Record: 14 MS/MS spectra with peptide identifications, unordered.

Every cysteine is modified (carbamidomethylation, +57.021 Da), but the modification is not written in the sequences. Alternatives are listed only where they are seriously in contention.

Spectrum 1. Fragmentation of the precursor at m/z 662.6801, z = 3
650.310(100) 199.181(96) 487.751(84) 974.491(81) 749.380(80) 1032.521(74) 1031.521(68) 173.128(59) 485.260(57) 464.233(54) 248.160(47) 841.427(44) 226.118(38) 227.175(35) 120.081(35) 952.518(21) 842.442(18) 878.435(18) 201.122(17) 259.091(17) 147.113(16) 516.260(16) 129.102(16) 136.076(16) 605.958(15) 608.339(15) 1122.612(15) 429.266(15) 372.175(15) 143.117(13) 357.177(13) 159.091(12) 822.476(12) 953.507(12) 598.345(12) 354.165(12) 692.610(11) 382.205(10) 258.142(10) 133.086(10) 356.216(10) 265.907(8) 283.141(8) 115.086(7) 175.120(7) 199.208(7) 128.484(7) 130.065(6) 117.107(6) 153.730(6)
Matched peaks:
ion	m/z
y(1)+ +K	147.113
y(2)+ +T	248.160
y(4)+ +SE	464.233
y(5)+ +W	650.310
y(6)+ +V	749.380
y(8)+ +PQ	974.491
y(8)++	487.751
y(9)+ +G	1031.521
y(9)++	516.260
b(2)+ +II	227.175
b(3)+ +E	356.216
b(4)+ +E	485.260
b(5)+ +L	598.345
b(7)+ +QD	841.427
y(1)-H2O+	129.102
a(2)+	199.181
PQ internal	226.118
EE internal	259.091
GPQ internal	283.141
IEE-H2O internal	354.165
LQD internal	357.177
IEE internal	372.175
GPQV internal	382.205
Imm-W	159.091
y(9)+ iso1	1032.521
Top candidate: IIEELQDLGPQVWSETK via the M+1 peak
Confidence: highly likely, 90%
Modified residues: none
Formula: C89H141N21O30
Explained intensity: 73%
Bonds covered: 12 of 16
Protein's organism: Homo sapiens

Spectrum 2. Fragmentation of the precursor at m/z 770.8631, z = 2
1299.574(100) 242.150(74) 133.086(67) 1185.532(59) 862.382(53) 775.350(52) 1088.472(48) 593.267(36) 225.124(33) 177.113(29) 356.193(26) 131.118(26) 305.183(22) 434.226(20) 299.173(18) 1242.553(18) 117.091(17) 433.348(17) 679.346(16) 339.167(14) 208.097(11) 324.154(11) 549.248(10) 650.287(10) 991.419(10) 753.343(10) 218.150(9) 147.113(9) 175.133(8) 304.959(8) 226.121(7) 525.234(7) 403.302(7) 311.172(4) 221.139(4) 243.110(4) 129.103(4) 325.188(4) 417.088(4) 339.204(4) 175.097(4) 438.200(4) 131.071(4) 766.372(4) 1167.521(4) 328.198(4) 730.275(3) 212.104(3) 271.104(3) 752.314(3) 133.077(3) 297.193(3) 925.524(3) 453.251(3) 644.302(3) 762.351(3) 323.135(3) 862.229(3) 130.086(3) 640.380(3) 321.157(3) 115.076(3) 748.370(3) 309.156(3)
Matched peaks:
ion	m/z
y(1)+ +K	147.113
y(2)+ +A	218.150
y(3)+ +S	305.183
y(4)+ +E	434.226
y(5)+ +D	549.248
y(7)+ +PE	775.350
y(8)+ +S	862.382
y(9)+ +E	991.419
y(10)+ +P	1088.472
y(11)+ +P	1185.532
y(11)++	593.267
y(12)+ +G	1242.553
y(13)+ +G	1299.574
y(13)++	650.287
b(2)+ +LQ	242.150
b(3)+ +G	299.173
b(4)+ +G	356.193
b(5)+ +P	453.251
b(7)+ +PE	679.346
b(8)+ +S	766.372
y(1)-H2O+	129.103
y(1)-NH3+	130.086
y(11)-H2O+	1167.521
b(2)-NH3+	225.124
b(4)-NH3+	339.167
b(8)-H2O+	748.370
a(4)+	328.198
precursor-NH3++	762.351
GGP internal	212.104
QGG internal	243.110
GGPP internal	309.156
PPE internal	324.154
Top candidate: LQGGPPESPEDESAK
Confidence: almost certain, 99%
Modified residues: none
Formula: C64H101N17O27
Explained intensity: 71%
Bonds covered: 12 of 14
Protein's organism: Homo sapiens

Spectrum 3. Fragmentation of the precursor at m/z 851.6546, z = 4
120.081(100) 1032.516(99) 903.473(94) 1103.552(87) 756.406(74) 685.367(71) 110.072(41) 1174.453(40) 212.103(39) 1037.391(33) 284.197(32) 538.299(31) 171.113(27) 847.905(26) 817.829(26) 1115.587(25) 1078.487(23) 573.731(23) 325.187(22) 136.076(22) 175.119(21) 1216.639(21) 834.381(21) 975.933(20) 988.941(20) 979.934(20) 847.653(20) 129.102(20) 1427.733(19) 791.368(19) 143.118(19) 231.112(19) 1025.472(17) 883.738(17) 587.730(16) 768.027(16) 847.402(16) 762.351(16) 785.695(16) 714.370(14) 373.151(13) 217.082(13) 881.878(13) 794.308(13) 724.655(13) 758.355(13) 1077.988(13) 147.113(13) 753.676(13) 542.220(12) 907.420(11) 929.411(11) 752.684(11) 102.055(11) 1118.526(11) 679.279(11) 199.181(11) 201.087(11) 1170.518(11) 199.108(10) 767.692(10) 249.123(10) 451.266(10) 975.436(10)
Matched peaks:
ion	m/z
y(1)+ +R	175.119
y(3)+ +LY	451.266
y(4)+ +S	538.299
y(5)+ +F	685.367
y(6)+ +A	756.406
y(7)+ +F	903.473
y(8)+ +E	1032.516
y(9)+ +A	1103.552
y(10)+ +L	1216.639
y(12)+ +PN	1427.733
y(12)++	714.370
y(19)++	1115.587
b(2)+ +TD	217.082
b(5)+ +TSH	542.220
b(6)+ +H	679.279
b(7)+ +D	794.308
b(9)+ +QD	1037.391
b(10)+ +H	1174.453
b(10)++	587.730
b(14)++	817.829
b(15)++ +K	881.878
b(17)++ +IT	988.941
b(20)+++ +PNL	767.692
b(21)+++ +A	791.368
b(22)+++ +E	834.381
b(16)-H2O++	929.411
b(17)-H2O++	979.934
precursor-NH3++++	847.402
PT-CO internal	171.113
PT internal	199.108
AE internal	201.087
PN internal	212.103
TF-H2O internal	231.112
TF internal	249.123
PNL internal	325.187
Imm-E	102.055
Imm-H	110.072
Imm-F	120.081
Imm-Y	136.076
b(20)+++ iso1	768.027
precursor-NH3++++ iso1	847.653
precursor-NH3++++ iso2	847.905
Top candidate: TDTSHHDQDHPTFN(deam)KITPNLAEFAFSLYR
Confidence: almost certain, 99%
Modified residues: deamidation on N14
Formula: C152H219N41O49
Explained intensity: 78%
Bonds covered: 18 of 28
Protein's organism: Homo sapiens

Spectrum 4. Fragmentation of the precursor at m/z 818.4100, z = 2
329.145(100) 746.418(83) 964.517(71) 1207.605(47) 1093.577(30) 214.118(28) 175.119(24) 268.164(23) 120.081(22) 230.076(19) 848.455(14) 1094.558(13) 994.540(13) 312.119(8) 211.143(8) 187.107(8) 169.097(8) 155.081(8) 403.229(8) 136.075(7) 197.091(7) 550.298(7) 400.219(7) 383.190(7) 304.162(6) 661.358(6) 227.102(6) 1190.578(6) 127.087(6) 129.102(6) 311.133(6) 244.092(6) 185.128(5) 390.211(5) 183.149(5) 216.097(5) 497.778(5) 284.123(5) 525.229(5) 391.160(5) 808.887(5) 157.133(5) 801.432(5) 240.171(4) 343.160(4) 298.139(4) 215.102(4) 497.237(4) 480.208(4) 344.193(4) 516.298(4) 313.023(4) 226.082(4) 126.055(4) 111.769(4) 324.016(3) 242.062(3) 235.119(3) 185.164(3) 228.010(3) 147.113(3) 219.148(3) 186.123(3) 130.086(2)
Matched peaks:
ion	m/z
y(1)+ +R	175.119
y(2)+ +E	304.162
y(3)+ +V	403.229
y(4)+ +F	550.298
y(6)+ +PV	746.418
y(8)+ +FA	964.517
y(10)+ +NE	1207.605
b(2)+ +VN	214.118
b(3)+ +D	329.145
y(10)-NH3+	1190.578
b(2)-NH3+	197.091
b(3)-H2O+	311.133
b(3)-NH3+	312.119
b(5)-NH3+	525.229
a(2)+	186.123
AP internal	169.097
DV-CO internal	187.107
DV internal	215.102
NE-CO internal	216.097
NE-H2O internal	226.082
ND internal	230.076
NE internal	244.092
APV internal	268.164
VNE internal	343.160
PVF internal	344.193
NEF internal	391.160
Imm-F	120.081
Top candidate: VNDVNEFAPVFVER via the M+1 peak
Confidence: highly likely, 90%
Modified residues: none
Formula: C74H111N19O23
Explained intensity: 70%
Bonds covered: 9 of 13
Protein's organism: Homo sapiens

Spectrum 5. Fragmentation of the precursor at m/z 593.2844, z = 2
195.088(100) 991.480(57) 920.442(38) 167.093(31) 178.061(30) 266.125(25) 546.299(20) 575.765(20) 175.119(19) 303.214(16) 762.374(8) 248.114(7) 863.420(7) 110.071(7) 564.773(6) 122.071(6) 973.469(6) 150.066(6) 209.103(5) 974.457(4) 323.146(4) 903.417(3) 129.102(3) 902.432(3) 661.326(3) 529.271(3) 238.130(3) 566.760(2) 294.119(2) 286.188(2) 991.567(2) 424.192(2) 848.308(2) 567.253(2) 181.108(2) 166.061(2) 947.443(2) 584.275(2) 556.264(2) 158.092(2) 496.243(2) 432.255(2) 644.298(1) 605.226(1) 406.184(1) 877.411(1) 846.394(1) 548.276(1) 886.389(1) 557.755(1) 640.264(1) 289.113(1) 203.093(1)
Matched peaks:
ion	m/z
y(1)+ +R	175.119
y(2)+ +K	303.214
y(3)+ +E	432.255
y(4)+ +N	546.299
y(5)+ +D	661.326
y(6)+ +T	762.374
y(7)+ +T	863.420
y(8)+ +G	920.442
y(9)+ +A	991.480
y(9)++	496.243
y(10)++ +H	564.773
b(2)+ +GH	195.088
b(3)+ +A	266.125
b(4)+ +G	323.146
b(5)+ +T	424.192
b(7)+ +TD	640.264
y(1)-NH3+	158.092
y(2)-NH3+	286.188
y(4)-NH3+	529.271
y(5)-NH3+	644.298
y(7)-NH3+	846.394
y(8)-H2O+	902.432
y(8)-NH3+	903.417
y(9)-H2O+	973.469
y(9)-NH3+	974.457
y(10)-NH3++	556.264
b(3)-H2O+	248.114
b(5)-H2O+	406.184
a(2)+	167.093
a(3)+	238.130
precursor-H2O++	584.275
HA-CO internal	181.108
HA internal	209.103
Imm-H	110.071
Top candidate: GHAGTTDNEKR
Confidence: almost certain, 99%
Modified residues: none
Formula: C46H76N18O19
Explained intensity: 82%
Bonds covered: 10 of 10
Protein's organism: Homo sapiens

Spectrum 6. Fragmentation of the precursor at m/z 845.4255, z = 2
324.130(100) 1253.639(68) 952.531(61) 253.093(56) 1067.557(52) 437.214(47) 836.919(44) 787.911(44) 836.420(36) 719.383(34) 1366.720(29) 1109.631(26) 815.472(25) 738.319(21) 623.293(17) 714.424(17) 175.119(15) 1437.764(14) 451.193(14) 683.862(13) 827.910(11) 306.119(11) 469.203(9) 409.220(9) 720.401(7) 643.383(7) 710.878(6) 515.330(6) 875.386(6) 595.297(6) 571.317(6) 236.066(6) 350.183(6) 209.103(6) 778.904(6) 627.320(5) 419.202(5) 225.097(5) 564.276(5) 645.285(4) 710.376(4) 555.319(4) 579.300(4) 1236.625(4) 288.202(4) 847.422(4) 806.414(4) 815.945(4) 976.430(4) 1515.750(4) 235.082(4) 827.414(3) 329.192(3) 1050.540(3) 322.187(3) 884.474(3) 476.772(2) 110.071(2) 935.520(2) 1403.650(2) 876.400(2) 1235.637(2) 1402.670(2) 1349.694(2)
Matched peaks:
ion	m/z
y(1)+ +R	175.119
y(2)+ +L	288.202
y(4)+ +NL	515.330
y(5)+ +Q	643.383
y(6)+ +A	714.424
y(7)+ +T	815.472
y(8)+ +H	952.531
y(8)++	476.772
y(9)+ +D	1067.557
y(10)+ +W	1253.639
y(10)++	627.320
y(11)+ +L	1366.720
y(11)++	683.862
y(12)+ +A	1437.764
y(12)++	719.383
y(13)++ +H	787.911
b(2)+ +DH	253.093
b(3)+ +A	324.130
b(4)+ +L	437.214
b(5)+ +W	623.293
b(6)+ +D	738.319
b(7)+ +H	875.386
b(8)+ +T	976.430
b(11)++ +AQN	645.285
y(9)-NH3+	1050.540
y(10)-H2O+	1235.637
y(11)-NH3+	1349.694
y(12)-H2O++	710.376
y(13)-H2O++	778.904
b(2)-H2O+	235.082
b(3)-H2O+	306.119
b(4)-H2O+	419.202
a(2)+	225.097
a(4)+	409.220
a(5)+	595.297
precursor-H2O++	836.420
precursor-NH3++	836.919
HA internal	209.103
HAL internal	322.187
Imm-H	110.071
y(12)-H2O++ iso1	710.878
Top candidate: DHALWDHTAQNLLR
Confidence: almost certain, 99%
Modified residues: none
Formula: C74H112N24O22
Explained intensity: 86%
Bonds covered: 13 of 13
Protein's organism: Homo sapiens

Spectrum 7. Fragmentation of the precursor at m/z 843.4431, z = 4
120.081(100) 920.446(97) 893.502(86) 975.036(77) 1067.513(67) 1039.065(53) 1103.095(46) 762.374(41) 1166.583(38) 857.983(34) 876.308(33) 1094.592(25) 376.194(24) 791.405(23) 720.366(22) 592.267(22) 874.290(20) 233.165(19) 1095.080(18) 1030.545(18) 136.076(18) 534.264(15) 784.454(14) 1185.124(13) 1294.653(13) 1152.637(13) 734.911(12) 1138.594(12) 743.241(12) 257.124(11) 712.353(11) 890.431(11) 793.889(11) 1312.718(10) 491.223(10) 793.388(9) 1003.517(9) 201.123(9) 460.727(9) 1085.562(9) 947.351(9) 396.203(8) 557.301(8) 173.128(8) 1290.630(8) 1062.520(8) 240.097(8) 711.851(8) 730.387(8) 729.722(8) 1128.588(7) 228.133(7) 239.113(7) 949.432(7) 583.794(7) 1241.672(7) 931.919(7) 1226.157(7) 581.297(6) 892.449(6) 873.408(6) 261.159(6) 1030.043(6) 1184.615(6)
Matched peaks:
ion	m/z
y(3)+ +NSR	376.194
y(4)+ +D	491.223
y(5)+ +T	592.267
y(7)+ +GL	762.374
y(8)+ +Q	890.431
y(9)+ +L	1003.517
y(12)+ +PVI	1312.718
y(13)++ +R	734.911
y(14)++ +V	784.454
y(15)++ +F	857.983
y(16)++ +A	893.502
y(17)++ +Y	975.036
y(18)++ +Q	1039.065
y(19)++ +Q	1103.095
y(20)++ +V	1152.637
y(21)++ +F	1226.157
b(5)+	557.301
b(6)+ +Y	720.366
b(7)+ +A	791.405
b(7)++	396.203
b(8)+ +E	920.446
b(8)++	460.727
b(9)+ +F	1067.513
b(9)++	534.264
b(10)+ +V	1166.583
b(10)++	583.794
b(11)+ +Q	1294.653
b(12)++ +Q	711.851
b(13)++ +Y	793.388
b(20)++	1184.615
y(8)-NH3+	873.408
y(18)-NH3++	1030.545
y(19)-NH3++	1094.592
a(8)+	892.449
a(10)+	1138.594
VQ internal	228.133
QQ internal	257.124
Imm-F	120.081
Imm-Y	136.076
b(12)++ iso1	712.353
b(13)++ iso1	793.889
b(20)++ iso1	1185.124
Top candidate: RADLTYAEFVQQYAFVRPVILQGLTDNSR
Confidence: almost certain, 99%
Modified residues: none
Formula: C152H236N42O45
Explained intensity: 82%
Bonds covered: 19 of 28
Protein's organism: Homo sapiens

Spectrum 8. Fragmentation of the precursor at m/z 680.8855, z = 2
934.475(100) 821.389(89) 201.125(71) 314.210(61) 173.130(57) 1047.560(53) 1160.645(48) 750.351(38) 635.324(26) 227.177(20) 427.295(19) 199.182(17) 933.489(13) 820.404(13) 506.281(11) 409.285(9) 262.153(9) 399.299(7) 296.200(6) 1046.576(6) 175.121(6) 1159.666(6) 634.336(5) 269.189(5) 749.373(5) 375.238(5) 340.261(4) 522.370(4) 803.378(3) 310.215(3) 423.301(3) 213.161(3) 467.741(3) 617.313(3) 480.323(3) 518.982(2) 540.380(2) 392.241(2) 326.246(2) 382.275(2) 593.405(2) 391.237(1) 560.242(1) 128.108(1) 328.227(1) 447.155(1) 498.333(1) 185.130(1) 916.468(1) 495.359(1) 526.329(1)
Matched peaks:
ion	m/z
y(1)+ +R	175.121
y(2)+ +S	262.153
y(3)+ +I	375.238
y(4)+ +M	506.281
y(5)+ +Q(deam)	635.324
y(6)+ +D	750.351
y(7)+ +A	821.389
y(8)+ +L	934.475
y(8)++	467.741
y(9)+ +L	1047.560
y(10)+ +L	1160.645
b(2)+ +TV	201.125
b(3)+ +L	314.210
b(4)+ +L	427.295
b(5)+ +L	540.380
y(5)-H2O+	617.313
y(7)-H2O+	803.378
y(8)-H2O+	916.468
b(3)-H2O+	296.200
b(4)-H2O+	409.285
b(5)-H2O+	522.370
b(6)-H2O+	593.405
a(2)+	173.130
a(4)+	399.299
LA internal	185.130
LL-CO internal	199.182
VL internal	213.161
LL internal	227.177
VLL internal	326.246
LLL internal	340.261
ADQ(deam)M internal	447.155
Top candidate: TVLLLADQ(deam)MISR
Confidence: almost certain, 99%
Modified residues: deamidation on Q8
Formula: C59H105N15O19S
Explained intensity: 90%
Bonds covered: 10 of 11

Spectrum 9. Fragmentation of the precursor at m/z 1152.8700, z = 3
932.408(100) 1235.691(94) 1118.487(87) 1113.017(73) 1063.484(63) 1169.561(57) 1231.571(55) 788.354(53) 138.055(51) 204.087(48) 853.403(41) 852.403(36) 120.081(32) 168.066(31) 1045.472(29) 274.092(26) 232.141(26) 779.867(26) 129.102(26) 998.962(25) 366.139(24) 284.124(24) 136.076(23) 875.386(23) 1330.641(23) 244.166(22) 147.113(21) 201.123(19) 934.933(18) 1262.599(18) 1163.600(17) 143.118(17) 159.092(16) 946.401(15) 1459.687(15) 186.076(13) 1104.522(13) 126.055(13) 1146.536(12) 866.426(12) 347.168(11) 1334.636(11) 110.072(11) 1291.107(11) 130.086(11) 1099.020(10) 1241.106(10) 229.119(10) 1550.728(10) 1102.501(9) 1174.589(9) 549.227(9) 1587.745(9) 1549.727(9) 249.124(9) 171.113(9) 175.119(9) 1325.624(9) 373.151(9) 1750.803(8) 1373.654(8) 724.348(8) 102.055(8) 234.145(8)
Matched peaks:
ion	m/z
y(1)+ +R	175.119
y(2)+ +G	232.141
y(3)+ +D	347.168
y(5)+ +SD	549.227
y(8)+ +PAA	788.354
y(9)+ +S	875.386
y(10)+ +G	932.408
y(11)+ +W	1118.487
y(12)+ +L	1231.571
y(13)+ +V	1330.641
y(14)+ +E	1459.687
y(15)+ +Q	1587.745
y(16)+ +Y	1750.803
b(8)+	946.401
b(9)+ +V	1045.472
b(10)+ +G	1102.501
b(13)+ +GTL	1373.654
b(15)++ +GQ	779.867
b(16)++ +F	853.403
b(17)++ +Y	934.933
b(18)++ +Q	998.962
b(19)++ +E	1063.484
b(20)++ +V	1113.017
b(21)++ +L	1169.561
b(22)++ +W	1262.599
b(23)++ +G	1291.107
b(24)++ +S	1334.636
b(24)-H2O++	1325.624
precursor-H2O+++	1146.536
LG-CO internal	143.118
LG internal	171.113
EV-CO internal	201.123
EV internal	229.119
Imm-E	102.055
Imm-H	110.072
Imm-F	120.081
Imm-Y	136.076
Imm-W	159.092
Top candidate: DTDRFSSHVGGTLGQFYQEVLWGSPAASDDGR via the M+1 peak
Confidence: highly likely, 90%
Modified residues: none
Formula: C150H219N43O52
Explained intensity: 64%
Bonds covered: 18 of 31
Protein's organism: Homo sapiens

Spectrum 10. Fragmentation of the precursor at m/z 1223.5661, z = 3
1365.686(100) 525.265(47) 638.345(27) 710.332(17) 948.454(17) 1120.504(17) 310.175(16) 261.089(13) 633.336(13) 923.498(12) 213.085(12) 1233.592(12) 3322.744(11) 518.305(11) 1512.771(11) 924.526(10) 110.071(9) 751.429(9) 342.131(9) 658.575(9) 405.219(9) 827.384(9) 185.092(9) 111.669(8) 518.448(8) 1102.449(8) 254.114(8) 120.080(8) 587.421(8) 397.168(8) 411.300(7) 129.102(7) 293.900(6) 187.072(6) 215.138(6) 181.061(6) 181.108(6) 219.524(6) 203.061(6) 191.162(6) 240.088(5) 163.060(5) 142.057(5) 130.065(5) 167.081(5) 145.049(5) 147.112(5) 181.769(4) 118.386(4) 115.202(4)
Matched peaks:
ion	m/z
y(1)+ +K	147.112
y(2)+ +Y	310.175
y(4)+ +SQ	525.265
y(5)+ +I	638.345
y(6)+ +I	751.429
y(12)+	1365.686
y(13)+ +F	1512.771
b(4)+	405.219
b(5)+ +I	518.305
b(6)+ +D	633.336
b(8)+ +WE	948.454
b(10)+ +GD	1120.504
b(11)+ +L	1233.592
b(13)++ +GE	710.332
y(1)-H2O+	129.102
PN(deam)-CO internal	185.092
EG internal	187.072
PN(deam) internal	213.085
TI internal	215.138
EM internal	261.089
PN(deam)E internal	342.131
Imm-H	110.071
Imm-F	120.080
Top candidate: PVAHIDWEGDLGEMESTTTSFPN(deam)ETATIISQYK
Confidence: highly likely, 90%
Modified residues: deamidation on N23
Formula: C161H242N38O58S
Explained intensity: 68%
Bonds covered: 14 of 32
Protein's organism: Homo sapiens

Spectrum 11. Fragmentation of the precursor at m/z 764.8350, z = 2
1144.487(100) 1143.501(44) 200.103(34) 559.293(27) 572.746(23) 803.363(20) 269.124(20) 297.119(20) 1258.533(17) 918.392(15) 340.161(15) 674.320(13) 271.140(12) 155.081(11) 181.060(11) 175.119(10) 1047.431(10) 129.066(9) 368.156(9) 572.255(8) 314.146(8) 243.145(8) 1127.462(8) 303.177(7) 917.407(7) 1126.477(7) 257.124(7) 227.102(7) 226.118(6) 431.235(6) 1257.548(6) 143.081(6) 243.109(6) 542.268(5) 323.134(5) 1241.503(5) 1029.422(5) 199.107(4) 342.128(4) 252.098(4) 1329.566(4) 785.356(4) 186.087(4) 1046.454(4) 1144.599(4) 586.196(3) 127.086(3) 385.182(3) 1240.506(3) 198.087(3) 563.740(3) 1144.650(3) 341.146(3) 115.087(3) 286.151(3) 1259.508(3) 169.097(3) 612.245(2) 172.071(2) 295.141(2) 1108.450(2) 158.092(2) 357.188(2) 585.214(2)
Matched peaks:
ion	m/z
y(1)+ +R	175.119
y(2)+ +Q	303.177
y(3)+ +Q	431.235
y(4)+ +Q	559.293
y(5)+ +D	674.320
y(6)+ +E	803.363
y(7)+ +N(deam)	918.392
y(8)+ +E	1047.431
y(9)+ +P	1144.487
y(9)++	572.746
y(10)+ +N	1258.533
y(11)+ +A	1329.566
b(2)+ +GA	129.066
b(3)+ +A	200.103
b(4)+ +A	271.140
b(5)+ +N	385.182
y(1)-NH3+	158.092
y(2)-NH3+	286.151
y(4)-NH3+	542.268
y(6)-H2O+	785.356
y(8)-H2O+	1029.422
y(9)-H2O+	1126.477
y(9)-NH3+	1127.462
y(9)-H2O++	563.740
y(10)-NH3+	1241.503
b(5)-NH3+	368.156
a(4)+	243.145
a(5)+	357.188
AA-CO internal	115.087
AA internal	143.081
AN internal	186.087
PE-CO internal	199.107
PE internal	227.102
QQ internal	257.124
NPE-H2O internal	323.134
NPE internal	341.146
PEN(deam) internal	342.128
PEN(deam)ED internal	586.196
Top candidate: GAAANPEN(deam)EDQQQR
Confidence: almost certain, 99%
Modified residues: deamidation on N8
Formula: C59H93N21O27
Explained intensity: 67%
Bonds covered: 12 of 13
Protein's organism: Homo sapiens

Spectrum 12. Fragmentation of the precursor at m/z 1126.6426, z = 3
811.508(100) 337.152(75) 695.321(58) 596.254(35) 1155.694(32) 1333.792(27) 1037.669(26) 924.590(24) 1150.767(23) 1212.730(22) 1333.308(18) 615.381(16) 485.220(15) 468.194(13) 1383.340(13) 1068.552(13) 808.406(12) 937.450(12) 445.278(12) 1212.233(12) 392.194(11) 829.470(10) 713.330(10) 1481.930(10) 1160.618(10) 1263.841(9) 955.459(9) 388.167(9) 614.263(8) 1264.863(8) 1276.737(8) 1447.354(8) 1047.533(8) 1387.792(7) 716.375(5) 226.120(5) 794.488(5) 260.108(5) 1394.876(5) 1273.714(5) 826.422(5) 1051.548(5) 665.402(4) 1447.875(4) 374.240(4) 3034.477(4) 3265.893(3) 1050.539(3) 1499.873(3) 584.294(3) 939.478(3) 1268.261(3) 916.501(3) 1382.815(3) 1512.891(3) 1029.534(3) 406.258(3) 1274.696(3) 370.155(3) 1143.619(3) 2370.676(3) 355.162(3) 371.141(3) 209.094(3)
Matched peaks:
ion	m/z
y(3)+ +NLK	374.240
y(4)+ +A	445.278
y(6)+ +GI	615.381
y(8)+ +PV	811.508
y(8)++	406.258
y(9)+ +L	924.590
y(10)+ +L	1037.669
y(11)+ +I	1150.767
y(12)+ +I	1263.841
y(13)+ +M	1394.876
y(14)+ +S	1481.930
y(21)++	1155.694
y(22)++ +L	1212.233
y(23)++ +E	1276.737
y(24)++ +L	1333.308
y(25)++ +V	1382.815
b(3)+ +EPQ	355.162
b(5)+ +MQ	614.263
b(6)+ +V	713.330
b(7)+ +L	826.422
b(8)+ +E	955.459
b(9)+ +L	1068.552
y(8)-NH3+	794.488
b(2)-H2O+	209.094
b(3)-H2O+	337.152
b(4)-H2O+	468.194
b(5)-H2O+	596.254
b(6)-H2O+	695.321
b(7)-H2O+	808.406
b(8)-H2O+	937.450
b(9)-H2O+	1050.539
PQ internal	226.120
QM internal	260.108
QMQ internal	388.167
PQMQ internal	485.220
PYVNNK internal	716.375
b(9)-H2O+ iso1	1051.548
y(22)++ iso1	1212.730
Top candidate: EPQMQVLELPYVNNKLSMIILLPVGIANLK
Confidence: almost certain, 99%
Modified residues: none
Formula: C155H261N37O42S2
Explained intensity: 80%
Bonds covered: 16 of 29
Protein's organism: Homo sapiens

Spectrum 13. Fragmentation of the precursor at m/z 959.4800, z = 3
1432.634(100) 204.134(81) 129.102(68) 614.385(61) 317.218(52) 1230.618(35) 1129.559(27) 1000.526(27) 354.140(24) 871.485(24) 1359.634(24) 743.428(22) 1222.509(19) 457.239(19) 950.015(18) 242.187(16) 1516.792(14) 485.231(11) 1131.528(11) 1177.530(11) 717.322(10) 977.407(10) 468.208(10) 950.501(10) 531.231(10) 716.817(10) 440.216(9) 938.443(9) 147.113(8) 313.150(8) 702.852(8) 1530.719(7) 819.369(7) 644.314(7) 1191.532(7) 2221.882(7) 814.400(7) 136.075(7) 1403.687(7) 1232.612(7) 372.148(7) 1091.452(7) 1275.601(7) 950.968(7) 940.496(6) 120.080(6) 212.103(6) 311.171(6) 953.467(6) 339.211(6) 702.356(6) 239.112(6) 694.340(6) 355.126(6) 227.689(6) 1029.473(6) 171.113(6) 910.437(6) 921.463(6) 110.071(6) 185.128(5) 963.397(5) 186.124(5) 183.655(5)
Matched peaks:
ion	m/z
y(1)+ +K	147.113
y(2)+ +G	204.134
y(3)+ +I	317.218
y(6)+ +PSI	614.385
y(7)+ +E	743.428
y(8)+ +Q	871.485
y(9)+ +E	1000.526
y(10)+ +E	1129.559
y(11)+ +T	1230.618
b(2)+ +LK	242.187
b(14)+	1403.687
b(14)++	702.356
b(15)+ +L	1516.792
b(21)++	1131.528
y(1)-H2O+	129.102
y(2)-H2O+	186.124
b(16)-H2O++	814.400
precursor-NH3+++	953.467
GL internal	171.113
PN internal	212.103
PNT internal	313.150
Imm-F	120.080
b(14)++ iso1	702.852
Top candidate: LKPNTPFAATSSMGLETEEQEPSIIGK via the M+1 peak
Confidence: highly likely, 85%
Other possibilities: LKPN(deam)TPFAATSSMGLETEEQEPSIIGK (less likely, 5%)
Modified residues: none
Formula: C125H203N31O44S
Explained intensity: 53%
Bonds covered: 12 of 26
Protein's organism: Homo sapiens

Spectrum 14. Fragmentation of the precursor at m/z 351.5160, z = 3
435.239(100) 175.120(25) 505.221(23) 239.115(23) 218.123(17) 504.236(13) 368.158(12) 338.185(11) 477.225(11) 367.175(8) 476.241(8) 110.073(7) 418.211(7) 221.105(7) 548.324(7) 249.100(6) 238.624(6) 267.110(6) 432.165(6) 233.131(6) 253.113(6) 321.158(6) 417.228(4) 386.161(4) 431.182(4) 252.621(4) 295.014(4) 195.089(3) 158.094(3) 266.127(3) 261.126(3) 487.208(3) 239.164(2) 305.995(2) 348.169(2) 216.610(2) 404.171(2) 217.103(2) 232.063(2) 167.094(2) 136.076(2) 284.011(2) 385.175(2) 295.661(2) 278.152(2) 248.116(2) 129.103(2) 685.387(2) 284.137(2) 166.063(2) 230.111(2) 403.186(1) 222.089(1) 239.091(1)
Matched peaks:
ion	m/z
y(1)+ +R	175.120
y(2)+ +Y	338.185
y(3)+ +P	435.239
y(3)++	218.123
y(4)+ +I	548.324
y(5)+ +H	685.387
b(2)+ +TH	239.115
b(3)+ +Q(deam)	368.158
b(4)+ +H	505.221
b(4)++	253.113
y(1)-NH3+	158.094
y(2)-NH3+	321.158
y(3)-H2O+	417.228
y(3)-NH3+	418.211
b(2)-H2O+	221.105
b(4)-H2O+	487.208
a(4)+	477.225
PY-CO internal	233.131
PY internal	261.126
HQ(deam) internal	267.110
HQ(deam)H internal	404.171
Imm-H	110.073
Imm-Y	136.076
Top candidate: THQ(deam)HIPYR
Confidence: almost certain, 99%
Modified residues: deamidation on Q3
Formula: C47H69N15O13
Explained intensity: 73%
Bonds covered: 6 of 7

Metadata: The specimen is from Homo sapiens. Digestion protease: trypsin. Precursor fragmentation: HCD.